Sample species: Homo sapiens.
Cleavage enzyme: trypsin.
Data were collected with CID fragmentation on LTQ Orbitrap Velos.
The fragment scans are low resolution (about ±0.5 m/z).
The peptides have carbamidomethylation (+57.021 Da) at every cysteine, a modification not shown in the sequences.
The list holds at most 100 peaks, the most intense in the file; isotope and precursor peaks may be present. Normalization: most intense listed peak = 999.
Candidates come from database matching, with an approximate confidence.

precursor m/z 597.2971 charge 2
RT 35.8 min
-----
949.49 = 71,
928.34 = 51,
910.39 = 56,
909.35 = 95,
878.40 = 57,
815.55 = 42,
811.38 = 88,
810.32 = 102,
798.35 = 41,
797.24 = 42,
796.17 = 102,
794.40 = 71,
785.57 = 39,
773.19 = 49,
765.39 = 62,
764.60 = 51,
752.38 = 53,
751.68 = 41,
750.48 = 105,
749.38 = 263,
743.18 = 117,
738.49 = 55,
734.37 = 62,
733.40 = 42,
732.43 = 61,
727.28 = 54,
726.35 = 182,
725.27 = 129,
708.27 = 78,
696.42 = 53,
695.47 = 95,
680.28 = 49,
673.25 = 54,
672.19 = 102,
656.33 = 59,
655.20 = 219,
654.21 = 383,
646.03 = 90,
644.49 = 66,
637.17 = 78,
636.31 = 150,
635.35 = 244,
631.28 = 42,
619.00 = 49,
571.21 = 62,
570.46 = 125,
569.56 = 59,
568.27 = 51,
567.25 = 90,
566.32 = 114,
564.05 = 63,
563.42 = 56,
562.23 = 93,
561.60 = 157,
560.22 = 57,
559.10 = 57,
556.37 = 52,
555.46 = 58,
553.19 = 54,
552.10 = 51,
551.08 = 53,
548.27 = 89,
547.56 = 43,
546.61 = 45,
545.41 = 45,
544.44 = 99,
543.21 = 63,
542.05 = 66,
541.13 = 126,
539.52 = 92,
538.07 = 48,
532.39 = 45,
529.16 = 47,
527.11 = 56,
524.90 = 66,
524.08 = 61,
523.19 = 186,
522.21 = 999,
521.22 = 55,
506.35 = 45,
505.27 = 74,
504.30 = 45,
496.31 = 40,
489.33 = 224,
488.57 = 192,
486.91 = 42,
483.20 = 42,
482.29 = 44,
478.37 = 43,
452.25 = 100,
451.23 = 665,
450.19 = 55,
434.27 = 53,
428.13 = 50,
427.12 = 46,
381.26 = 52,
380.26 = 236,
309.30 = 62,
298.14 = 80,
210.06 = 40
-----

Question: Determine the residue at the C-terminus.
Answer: That is arginine (R).

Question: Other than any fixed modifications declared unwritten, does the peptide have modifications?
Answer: Yes, it is modified: a heavy SILAC label on R11.

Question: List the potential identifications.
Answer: EDAENLAAAQR(+6) 99%

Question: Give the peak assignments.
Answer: 298.14 b3-18, 380.26 y3, 381.26 y3 iso1, 427.12 b4-18, 451.23 y4, 452.25 y4 iso1, 505.27 y5-17, 522.21 y5, 523.19 y5 iso1, 541.13 b5-18, 559.10 b5, 635.35 y6, 654.21 b6-18, 672.19 b6, 673.25 b6 iso1, 725.27 b7-18, 743.18 b7, 749.38 y7, 750.48 y7 iso1, 878.40 y8, 949.49 y9

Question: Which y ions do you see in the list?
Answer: y3, y4, y5, y6, y7, y8 and y9.

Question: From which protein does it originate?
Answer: Brefeldin A-inhibited guanine nucleotide-exchange protein 1 (ARFGEF1, Q9Y6D6), residues 1644 to 1654.